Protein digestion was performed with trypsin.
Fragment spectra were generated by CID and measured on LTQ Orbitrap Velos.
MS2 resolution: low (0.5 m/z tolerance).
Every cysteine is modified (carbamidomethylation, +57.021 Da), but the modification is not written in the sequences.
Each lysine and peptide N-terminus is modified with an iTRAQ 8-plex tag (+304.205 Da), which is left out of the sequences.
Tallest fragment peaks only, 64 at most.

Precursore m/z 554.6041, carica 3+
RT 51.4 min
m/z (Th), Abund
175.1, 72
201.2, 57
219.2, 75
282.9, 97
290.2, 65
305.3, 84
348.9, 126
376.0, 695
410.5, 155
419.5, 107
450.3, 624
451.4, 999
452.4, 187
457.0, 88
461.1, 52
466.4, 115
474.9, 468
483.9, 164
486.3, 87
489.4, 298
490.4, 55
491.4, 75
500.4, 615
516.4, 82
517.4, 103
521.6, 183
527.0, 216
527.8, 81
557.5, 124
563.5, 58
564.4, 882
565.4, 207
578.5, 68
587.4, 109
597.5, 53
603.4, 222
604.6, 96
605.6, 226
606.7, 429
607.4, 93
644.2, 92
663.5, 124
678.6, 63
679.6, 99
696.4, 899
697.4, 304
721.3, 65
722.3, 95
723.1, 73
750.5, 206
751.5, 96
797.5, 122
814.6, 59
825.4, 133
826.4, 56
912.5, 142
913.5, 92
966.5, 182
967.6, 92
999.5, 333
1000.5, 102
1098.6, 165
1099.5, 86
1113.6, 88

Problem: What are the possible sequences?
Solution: ALNM(+15.99)SEFVCDR, 0.90

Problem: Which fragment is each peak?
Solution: 175.1 -> y1, 290.2 -> y2, 348.9 -> y5 2+, 410.5 -> b5-H2O 2+, 419.5 -> b5 2+, 450.3 -> y3, 457.0 -> y7 2+, 474.9 -> b6-H2O 2+, 483.9 -> b6 2+, 489.4 -> b2, 490.4 -> b2 isotope, 557.5 -> b7 2+, 578.5 -> y9-H2O 2+, 587.4 -> y9 2+, 603.4 -> b3, 606.7 -> b8 2+, 644.2 -> y10 2+, 696.4 -> y5, 697.4 -> y5 isotope, 750.5 -> b4, 751.5 -> b4 isotope, 825.4 -> y6, 826.4 -> y6 isotope, 912.5 -> y7, 913.5 -> y7 isotope, 966.5 -> b6, 967.6 -> b6 isotope, 1113.6 -> b7

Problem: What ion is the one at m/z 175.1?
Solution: Peak m/z 175.1 -> y1: the last residue (R), charge 1+.

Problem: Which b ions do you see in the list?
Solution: b2, b3, b4, b5, b6, b7 and b8.